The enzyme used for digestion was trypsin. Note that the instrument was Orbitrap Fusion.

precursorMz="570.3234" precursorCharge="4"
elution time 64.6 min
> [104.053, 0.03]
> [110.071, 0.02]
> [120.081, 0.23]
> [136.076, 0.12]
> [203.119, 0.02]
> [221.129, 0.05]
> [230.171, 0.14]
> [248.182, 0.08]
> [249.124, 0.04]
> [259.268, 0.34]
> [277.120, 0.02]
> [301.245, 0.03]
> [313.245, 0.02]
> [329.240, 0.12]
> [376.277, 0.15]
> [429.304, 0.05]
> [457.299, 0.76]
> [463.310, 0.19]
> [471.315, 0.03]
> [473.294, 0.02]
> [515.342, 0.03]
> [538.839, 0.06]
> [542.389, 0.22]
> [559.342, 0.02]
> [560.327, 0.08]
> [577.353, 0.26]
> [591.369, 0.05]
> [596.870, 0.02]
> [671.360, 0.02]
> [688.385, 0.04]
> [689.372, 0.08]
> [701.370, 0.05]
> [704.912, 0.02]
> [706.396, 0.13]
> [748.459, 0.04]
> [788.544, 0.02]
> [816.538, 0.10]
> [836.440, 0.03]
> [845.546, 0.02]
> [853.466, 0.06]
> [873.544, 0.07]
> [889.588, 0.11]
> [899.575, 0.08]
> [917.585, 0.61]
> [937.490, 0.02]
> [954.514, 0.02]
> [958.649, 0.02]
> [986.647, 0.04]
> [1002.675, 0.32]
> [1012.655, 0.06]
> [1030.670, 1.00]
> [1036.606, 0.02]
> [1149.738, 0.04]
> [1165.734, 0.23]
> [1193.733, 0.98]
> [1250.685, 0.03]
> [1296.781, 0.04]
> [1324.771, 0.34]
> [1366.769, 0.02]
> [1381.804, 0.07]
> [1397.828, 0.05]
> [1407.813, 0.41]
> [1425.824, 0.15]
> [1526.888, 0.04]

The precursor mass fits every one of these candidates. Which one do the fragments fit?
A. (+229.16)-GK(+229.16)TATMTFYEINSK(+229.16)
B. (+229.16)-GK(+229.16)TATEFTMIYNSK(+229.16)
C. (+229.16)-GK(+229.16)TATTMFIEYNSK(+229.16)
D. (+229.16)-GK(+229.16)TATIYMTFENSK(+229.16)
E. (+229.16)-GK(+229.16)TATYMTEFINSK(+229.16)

Selected: D, (+229.16)-GK(+229.16)TATIYMTFENSK(+229.16). Matched b and y ion counts: 5 for A, 5 for B, 5 for C, 12 for D and 5 for E.

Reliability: confident
Assignments: 104.053 is immonium M, 120.081 is immonium F, 136.076 is immonium Y, 221.129 is int(TF-CO), 230.171 is whole tag, 249.124 is int(TF), 277.120 is int(FE), 376.277 is y1, 463.310 is y2, 559.342 is y3-H2O, 560.327 is y3-NH3, 577.353 is y3, 688.385 is y4-H2O, 689.372 is y4-NH3, 706.396 is y4, 788.544 is a4, 816.538 is b4, 836.440 is y5-NH3, 853.466 is y5, 889.588 is a5, 899.575 is b5-H2O, 917.585 is b5, 937.490 is y6-NH3, 954.514 is y6, 1002.675 is a6, 1012.655 is b6-H2O, 1030.670 is b6, 1165.734 is a7, 1193.733 is b7, 1296.781 is a8, 1324.771 is b8, 1397.828 is a9, 1407.813 is b9-H2O, 1425.824 is b9